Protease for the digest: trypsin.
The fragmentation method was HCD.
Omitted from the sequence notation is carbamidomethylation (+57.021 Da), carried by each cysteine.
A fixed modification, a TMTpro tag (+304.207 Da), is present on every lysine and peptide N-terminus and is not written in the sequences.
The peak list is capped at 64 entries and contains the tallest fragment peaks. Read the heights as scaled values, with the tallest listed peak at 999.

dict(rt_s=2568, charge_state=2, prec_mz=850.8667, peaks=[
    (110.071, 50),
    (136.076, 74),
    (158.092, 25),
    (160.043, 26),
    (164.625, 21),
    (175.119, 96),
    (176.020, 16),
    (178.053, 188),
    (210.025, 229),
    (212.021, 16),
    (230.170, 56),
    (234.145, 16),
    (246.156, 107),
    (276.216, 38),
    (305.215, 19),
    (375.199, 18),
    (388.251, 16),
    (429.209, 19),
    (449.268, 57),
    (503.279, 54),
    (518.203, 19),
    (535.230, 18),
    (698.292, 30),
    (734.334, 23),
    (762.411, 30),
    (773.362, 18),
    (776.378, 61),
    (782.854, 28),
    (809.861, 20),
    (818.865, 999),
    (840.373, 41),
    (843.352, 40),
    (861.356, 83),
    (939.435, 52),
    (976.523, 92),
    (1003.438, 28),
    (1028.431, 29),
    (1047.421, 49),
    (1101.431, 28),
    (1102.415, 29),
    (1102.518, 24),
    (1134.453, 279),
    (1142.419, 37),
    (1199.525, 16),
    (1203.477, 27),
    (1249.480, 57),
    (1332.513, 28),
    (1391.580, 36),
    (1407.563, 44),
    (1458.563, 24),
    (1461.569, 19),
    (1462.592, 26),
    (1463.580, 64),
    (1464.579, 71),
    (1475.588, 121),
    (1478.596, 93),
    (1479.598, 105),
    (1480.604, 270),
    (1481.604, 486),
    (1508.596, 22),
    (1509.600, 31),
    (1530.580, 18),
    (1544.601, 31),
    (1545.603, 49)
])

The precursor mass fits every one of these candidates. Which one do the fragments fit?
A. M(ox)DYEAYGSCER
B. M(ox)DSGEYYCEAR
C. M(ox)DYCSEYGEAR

Result: B, M(ox)DSGEYYCEAR. Per candidate, the matched b and y ions number 3 for A, 11 for B and 5 for C.

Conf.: near certain, 99%
Fragment assignments: 136.076: immonium Y | 158.092: y1-NH3 | 175.119: y1 | 246.156: y2 | 305.215: tag ion | 375.199: y3 | 503.279: b2-CH4SO | 518.203: y4-NH3 | 535.230: y4 | 698.292: y5 | 776.378: b5-CH4SO | 818.865: prec-CH4SO^2 | 840.373: b5 | 843.352: y6-H2O | 861.356: y6 | 939.435: b6-CH4SO | 1003.438: b6 | 1047.421: y8 | 1134.453: y9 | 1249.480: y10 | 1391.580: b9-CH4SO | 1508.596: b10-H2O | 1509.600: b10-H2O M+1